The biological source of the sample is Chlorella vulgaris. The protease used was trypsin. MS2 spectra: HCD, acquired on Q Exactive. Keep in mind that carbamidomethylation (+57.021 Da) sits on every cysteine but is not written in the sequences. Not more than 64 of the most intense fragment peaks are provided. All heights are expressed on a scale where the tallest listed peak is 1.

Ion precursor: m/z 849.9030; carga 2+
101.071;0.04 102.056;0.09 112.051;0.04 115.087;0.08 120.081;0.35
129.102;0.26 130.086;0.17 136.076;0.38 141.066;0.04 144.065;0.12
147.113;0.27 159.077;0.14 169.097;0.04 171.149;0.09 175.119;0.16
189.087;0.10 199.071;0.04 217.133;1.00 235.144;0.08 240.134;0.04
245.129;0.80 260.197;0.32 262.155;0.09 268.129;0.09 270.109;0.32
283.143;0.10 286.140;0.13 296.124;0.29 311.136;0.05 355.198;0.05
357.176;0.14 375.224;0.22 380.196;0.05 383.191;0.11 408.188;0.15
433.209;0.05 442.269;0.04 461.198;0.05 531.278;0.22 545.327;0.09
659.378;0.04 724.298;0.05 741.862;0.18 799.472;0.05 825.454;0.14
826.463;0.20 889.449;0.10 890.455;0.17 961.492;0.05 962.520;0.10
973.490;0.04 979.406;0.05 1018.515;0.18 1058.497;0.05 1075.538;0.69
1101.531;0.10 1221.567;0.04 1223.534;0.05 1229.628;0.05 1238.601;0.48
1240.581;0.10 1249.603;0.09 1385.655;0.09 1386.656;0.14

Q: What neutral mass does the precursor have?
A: 1697.791 Da, which is the difference m/z − 1.00728 multiplied by 2.

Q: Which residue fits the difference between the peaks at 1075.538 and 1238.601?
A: gap=163.063; residue=tyrosine (Y); residue mass=163.063

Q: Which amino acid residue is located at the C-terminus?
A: K, that is, lysine.

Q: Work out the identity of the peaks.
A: y1 +K at 147.11, y2 +I at 260.20, y3 +D at 375.22, y5 +GI at 545.33, y6 +N at 659.38, y9 +SNT at 961.49, y10 +G at 1018.52, y11 +G at 1075.54, y12 +Y at 1238.60, y13 +F at 1385.66, y14^2+ +P at 741.86, b4 at 461.20, y1-H2O at 129.10, y1-NH3 at 130.09, y11-NH3 at 1058.50, y12-NH3 at 1221.57, b2-H2O at 199.07, b3-H2O at 296.12, a2 at 189.09, a3 at 286.14, a4 at 433.21, internal-PF-CO at 217.13, internal-PF at 245.13, internal-FY-CO at 283.14, internal-FY at 311.14, internal-PFY at 408.19, immonium F at 120.08, immonium Y at 136.08, y13 13C at 1386.66

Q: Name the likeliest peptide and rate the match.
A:
1. DTPFYGGSNTNGIDIK: near certain

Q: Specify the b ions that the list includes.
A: b4.